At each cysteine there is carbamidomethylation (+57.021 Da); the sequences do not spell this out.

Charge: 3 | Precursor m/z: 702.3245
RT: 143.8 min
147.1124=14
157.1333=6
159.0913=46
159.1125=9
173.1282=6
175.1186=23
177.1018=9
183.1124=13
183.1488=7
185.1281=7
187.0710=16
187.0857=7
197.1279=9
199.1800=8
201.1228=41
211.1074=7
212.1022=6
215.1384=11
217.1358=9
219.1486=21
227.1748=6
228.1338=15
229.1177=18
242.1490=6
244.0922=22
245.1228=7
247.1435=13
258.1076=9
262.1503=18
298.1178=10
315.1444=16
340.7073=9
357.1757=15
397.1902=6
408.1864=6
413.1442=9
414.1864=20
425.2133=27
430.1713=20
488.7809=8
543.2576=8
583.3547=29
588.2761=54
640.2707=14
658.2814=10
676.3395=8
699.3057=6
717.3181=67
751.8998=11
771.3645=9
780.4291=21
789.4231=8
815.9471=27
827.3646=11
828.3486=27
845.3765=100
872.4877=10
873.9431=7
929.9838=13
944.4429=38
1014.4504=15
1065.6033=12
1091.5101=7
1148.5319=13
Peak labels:
m/z 159.0913: imm(W)
m/z 175.1186: y1
m/z 187.0710: int. GE
m/z 201.1228: a2
m/z 211.1074: b2-H2O
m/z 219.1486: int. FV-CO
m/z 228.1338: int. VQ
m/z 229.1177: b2
m/z 244.0922: int. QD
m/z 245.1228: y2-NH3
m/z 247.1435: int. FV
m/z 258.1076: int. QE
m/z 262.1503: y2
m/z 315.1444: int. WQ
m/z 357.1757: int. QDL
m/z 397.1902: b3-H2O
m/z 408.1864: y3-NH3
m/z 414.1864: y6-H2O++
m/z 425.2133: y3
m/z 430.1713: int. WQD
m/z 543.2576: b4
m/z 588.2761: y4
m/z 640.2707: b5-H2O
m/z 658.2814: b5
m/z 699.3057: y5-H2O
m/z 717.3181: y5
m/z 771.3645: b6
m/z 827.3646: y6-H2O
m/z 828.3486: y6-NH3
m/z 845.3765: y6
m/z 944.4429: y7
m/z 1014.4504: b9
m/z 1091.5101: y8
m/z 1148.5319: y9
Call: EVWQDLGEGFVQEYYSR
Assignment confidence: high
Chemical formula: C96H133N23O31
Monoisotopic mass: 2103.9538 Da
Mass error: -1.0 ppm
Matched intensity: 70%
Bond coverage: 13 of 16
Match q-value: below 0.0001
Protein match: NTF2-related export protein (LOC115578888, A0A671U1T9)
Protein positions: 6-22
Organism: Sparus aurata
Observed mass: 2103.952 Da

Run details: Species sampled: Sparus aurata. Conditions of this sample: material: skin mucus; treatment: hypoxia. Protease for the digest: trypsin. Measured on Q Exactive.